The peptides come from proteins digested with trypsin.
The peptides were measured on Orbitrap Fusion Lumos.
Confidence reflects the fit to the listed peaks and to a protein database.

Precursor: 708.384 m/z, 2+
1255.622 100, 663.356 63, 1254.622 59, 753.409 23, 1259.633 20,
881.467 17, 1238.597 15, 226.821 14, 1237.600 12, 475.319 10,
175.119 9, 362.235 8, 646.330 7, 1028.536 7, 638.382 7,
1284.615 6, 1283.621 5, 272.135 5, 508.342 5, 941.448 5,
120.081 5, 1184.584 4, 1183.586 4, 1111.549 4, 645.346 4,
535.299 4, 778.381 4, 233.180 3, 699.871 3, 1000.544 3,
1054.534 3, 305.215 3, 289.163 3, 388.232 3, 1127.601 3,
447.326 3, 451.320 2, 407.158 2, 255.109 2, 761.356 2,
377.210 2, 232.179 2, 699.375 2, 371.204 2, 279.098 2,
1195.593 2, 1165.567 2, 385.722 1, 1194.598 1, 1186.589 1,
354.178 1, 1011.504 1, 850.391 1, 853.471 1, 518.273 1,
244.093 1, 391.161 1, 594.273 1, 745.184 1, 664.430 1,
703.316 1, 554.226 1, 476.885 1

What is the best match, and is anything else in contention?
1. [+304.2071]-GIYDQFVNR (0.99)

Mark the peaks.
175.119 = y1 +R, 289.163 = y2 +N, 388.232 = y3 +V, 535.299 = y4 +F, 663.356 = y5 +Q, 778.381 = y6 +D, 941.448 = y7 +Y, 1054.534 = y8 +I, 362.235 = b1 +[+304.2071]-G, 475.319 = b2 +I, 638.382 = b3 +Y, 753.409 = b4 +D, 881.467 = b5 +Q, 1028.536 = b6 +F, 1127.601 = b7 +V, 272.135 = y2-NH3, 371.204 = y3-NH3, 518.273 = y4-NH3, 646.330 = y5-NH3, 761.356 = y6-NH3, 1011.504 = b6-NH3, 447.326 = a2, 853.471 = a5, 1000.544 = a6, 699.375 = precursor-H2O²⁺, 699.871 = precursor-NH3²⁺, 391.161 = internal DQF, 407.158 = internal YDQ, 554.226 = internal YDQF, 120.081 = imm. F, 305.215 = intact tag

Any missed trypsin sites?
Count: 0.

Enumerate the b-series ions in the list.
b1, b2, b3, b4, b5, b6 and b7.